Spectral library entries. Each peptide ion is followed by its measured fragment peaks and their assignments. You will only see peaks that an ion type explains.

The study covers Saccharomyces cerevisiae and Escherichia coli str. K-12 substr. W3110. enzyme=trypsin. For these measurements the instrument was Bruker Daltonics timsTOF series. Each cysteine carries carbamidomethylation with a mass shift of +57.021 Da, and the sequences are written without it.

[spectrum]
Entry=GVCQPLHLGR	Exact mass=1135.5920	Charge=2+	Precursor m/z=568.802
m/z | int [%] | Annotation
980.506 | 29 | y8
820.471 | 9 | y7
803.454 | 25 | y7-NH3
692.420 | 100 | y6
675.390 | 24 | y6-NH3
595.366 | 15 | y5
578.340 | 2 | y5-NH3
560.292 | 4 | precursor-NH3^2
490.754 | 6 | y8^2
482.284 | 20 | y4
473.236 | 3 | b9-NH3^2
465.254 | 3 | y4-NH3
461.286 | 3 | internal-PLHL
348.201 | 5 | internal-PLH
345.220 | 3 | y3
317.126 | 4 | b3
232.143 | 7 | y2
Confidence: 99%

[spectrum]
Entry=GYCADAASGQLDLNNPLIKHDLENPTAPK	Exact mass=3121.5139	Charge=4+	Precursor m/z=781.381
m/z | int [%] | Annotation
3065.518 | 14 | y28
2902.433 | 34 | y27
2885.400 | 12 | y27-NH3
2671.348 | 37 | y25
2556.340 | 25 | y24
2485.291 | 23 | y23
2414.244 | 63 | y22
2396.238 | 16 | y22-H2O
2327.232 | 28 | y21
2310.196 | 5 | y21-NH3
2270.196 | 13 | y20
2142.160 | 73 | y19
2029.070 | 100 | y18
1914.050 | 17 | y17
1782.934 | 8 | y16-H2O
1669.882 | 5 | y15-NH3
1572.861 | 22 | y14
1121.564 | 10 | y10
984.518 | 4 | y9
981.374 | 5 | b10
967.483 | 5 | y9-NH3
949.010 | 7 | y17-NH3^2
900.972 | 13 | y16^2
869.470 | 5 | y8
843.956 | 23 | y15^2
726.359 | 13 | y27^4
709.253 | 7 | b7
638.214 | 6 | b6
627.336 | 5 | y6
610.227 | 7 | a6
381.125 | 13 | b3
353.122 | 9 | a3
347.102 | 15 | internal-CAD
273.116 | 6 | internal-SGQ
244.164 | 5 | y2
Confidence: 99%

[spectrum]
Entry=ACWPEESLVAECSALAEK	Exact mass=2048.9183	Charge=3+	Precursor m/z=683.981
m/z | int [%] | Annotation
1818.844 | 18 | y16
1077.531 | 15 | y10
981.453 | 13 | y17-NH3^2
978.459 | 100 | y9
973.406 | 27 | b8
955.389 | 13 | b8-H2O
945.414 | 13 | a8
907.415 | 59 | y8
860.323 | 36 | b7
842.317 | 25 | b7-H2O
832.326 | 6 | a7
816.899 | 4 | y15^2
778.375 | 69 | y7
773.291 | 13 | b6
644.240 | 6 | b5
618.341 | 25 | y6
531.319 | 11 | y5
515.209 | 4 | b4
460.276 | 7 | y4
448.149 | 6 | internal-AECS
432.192 | 7 | internal-CSAL
418.156 | 7 | b3
356.143 | 25 | internal-PEE
232.074 | 4 | b2
Confidence: 99%